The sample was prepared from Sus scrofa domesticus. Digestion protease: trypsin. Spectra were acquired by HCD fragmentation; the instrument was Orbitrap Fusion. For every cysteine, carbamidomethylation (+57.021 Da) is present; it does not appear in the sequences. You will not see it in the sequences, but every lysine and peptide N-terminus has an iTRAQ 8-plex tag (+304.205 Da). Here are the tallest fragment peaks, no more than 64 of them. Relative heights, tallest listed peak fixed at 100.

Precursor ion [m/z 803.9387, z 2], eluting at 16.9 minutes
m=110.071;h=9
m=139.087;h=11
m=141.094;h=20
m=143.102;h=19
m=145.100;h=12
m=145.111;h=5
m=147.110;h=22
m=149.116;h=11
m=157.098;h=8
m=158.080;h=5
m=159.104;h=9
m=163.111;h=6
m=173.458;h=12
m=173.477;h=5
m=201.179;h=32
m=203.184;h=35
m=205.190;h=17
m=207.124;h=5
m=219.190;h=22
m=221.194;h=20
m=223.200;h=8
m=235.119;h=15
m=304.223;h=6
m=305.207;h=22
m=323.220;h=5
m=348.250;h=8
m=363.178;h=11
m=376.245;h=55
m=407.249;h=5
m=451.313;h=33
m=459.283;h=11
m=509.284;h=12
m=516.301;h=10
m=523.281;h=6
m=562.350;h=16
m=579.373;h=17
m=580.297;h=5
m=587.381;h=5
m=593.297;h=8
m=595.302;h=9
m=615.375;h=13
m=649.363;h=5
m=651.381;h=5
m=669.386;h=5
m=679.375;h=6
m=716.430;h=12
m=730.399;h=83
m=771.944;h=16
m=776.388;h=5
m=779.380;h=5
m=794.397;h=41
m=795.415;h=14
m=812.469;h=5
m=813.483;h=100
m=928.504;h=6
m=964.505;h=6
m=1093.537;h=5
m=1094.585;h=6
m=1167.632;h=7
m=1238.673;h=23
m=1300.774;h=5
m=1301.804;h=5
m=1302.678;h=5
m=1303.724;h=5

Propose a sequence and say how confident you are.
AM[+15.9949]GVDPHQK [99%]

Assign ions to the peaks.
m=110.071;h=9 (imm H)
m=139.087;h=11 (?)
m=141.094;h=20 (?)
m=143.102;h=19 (?)
m=145.100;h=12 (?)
m=145.111;h=5 (?)
m=147.110;h=22 (?)
m=149.116;h=11 (?)
m=157.098;h=8 (?)
m=158.080;h=5 (?)
m=159.104;h=9 (?)
m=163.111;h=6 (?)
m=173.458;h=12 (?)
m=173.477;h=5 (?)
m=201.179;h=32 (?)
m=203.184;h=35 (?)
m=205.190;h=17 (?)
m=207.124;h=5 (?)
m=219.190;h=22 (?)
m=221.194;h=20 (?)
m=223.200;h=8 (?)
m=235.119;h=15 (?)
m=304.223;h=6 (?)
m=305.207;h=22 (?)
m=323.220;h=5 (?)
m=348.250;h=8 (a1+)
m=363.178;h=11 (?)
m=376.245;h=55 (b1+)
m=407.249;h=5 (y4++)
m=451.313;h=33 (y1+)
m=459.283;h=11 (b2-CH4SO+)
m=509.284;h=12 (?)
m=516.301;h=10 (b3-CH4SO+)
m=523.281;h=6 (b2+)
m=562.350;h=16 (y2-NH3+)
m=579.373;h=17 (y2+)
m=580.297;h=5 (b3+)
m=587.381;h=5 (?)
m=593.297;h=8 (?)
m=595.302;h=9 (?)
m=615.375;h=13 (b4-CH4SO+)
m=649.363;h=5 (?)
m=651.381;h=5 (?)
m=669.386;h=5 (?)
m=679.375;h=6 (b4+)
m=716.430;h=12 (y3+)
m=730.399;h=83 (b5-CH4SO+)
m=771.944;h=16 (p-CH4SO++)
m=776.388;h=5 (b5-H2O+)
m=779.380;h=5 (?)
m=794.397;h=41 (b5+)
m=795.415;h=14 (p-NH3++)
m=812.469;h=5 (?)
m=813.483;h=100 (y4+)
m=928.504;h=6 (y5+)
m=964.505;h=6 (b7-CH4SO+)
m=1093.537;h=5 (?)
m=1094.585;h=6 (?)
m=1167.632;h=7 (y8-CH4SO+)
m=1238.673;h=23 (?)
m=1300.774;h=5 (?)
m=1301.804;h=5 (?)
m=1302.678;h=5 (?)
m=1303.724;h=5 (?)

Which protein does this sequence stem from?
Myozenin-1 (MYOZ1, Q4PS85), residues 190 to 198.

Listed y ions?
y1, y2, y3, y4 and y5.

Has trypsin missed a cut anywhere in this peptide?
The peptide contains none.